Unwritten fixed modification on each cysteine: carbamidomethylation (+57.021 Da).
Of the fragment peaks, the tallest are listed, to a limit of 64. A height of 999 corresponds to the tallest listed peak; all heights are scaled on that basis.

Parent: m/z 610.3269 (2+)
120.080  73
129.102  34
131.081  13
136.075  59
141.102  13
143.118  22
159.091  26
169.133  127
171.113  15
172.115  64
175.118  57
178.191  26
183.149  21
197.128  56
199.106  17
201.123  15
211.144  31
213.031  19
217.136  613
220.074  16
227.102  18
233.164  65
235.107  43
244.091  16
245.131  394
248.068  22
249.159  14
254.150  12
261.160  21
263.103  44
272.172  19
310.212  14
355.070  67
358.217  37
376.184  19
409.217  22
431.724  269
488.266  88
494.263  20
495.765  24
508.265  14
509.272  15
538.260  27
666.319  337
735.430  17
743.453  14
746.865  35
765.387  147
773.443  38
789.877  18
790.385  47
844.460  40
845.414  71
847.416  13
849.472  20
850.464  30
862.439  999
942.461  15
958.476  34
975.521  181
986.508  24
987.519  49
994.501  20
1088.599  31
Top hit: MILPVGAESFR (99%)
Mods: none; Elemental formula: C55H90N14O15S; Share of listed intensity explained: 76%; Bond coverage: 8 of 10; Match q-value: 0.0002; Protein match: Gamma-enolase (ENO2, P09104); Position in protein: 169-179; Protein's organism: Homo sapiens
Annotated peaks:
ion	m/z
imm F	120.080
internal PV-CO	169.133
y1	175.118
internal LP-CO	183.149
internal PV	197.128
internal LP	211.144
a2	217.136
internal SF	235.107
b2	245.131
internal PVG	254.150
internal LPV	310.212
b3	358.217
y3	409.217
y8^2+	431.724
y9^2+	488.266
y4	538.260
y6	666.319
y7	765.387
y8-NH3	845.414
y8	862.439
y9	975.521
y10	1088.599

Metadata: Sample origin: Homo sapiens. Sample details: material: retinal pigment epithelium, organelle-enriched fraction; clinical group: no AMD (Minnesota Grading System stage 1). The digesting enzyme was trypsin. For these measurements the instrument was Orbitrap Fusion Lumos.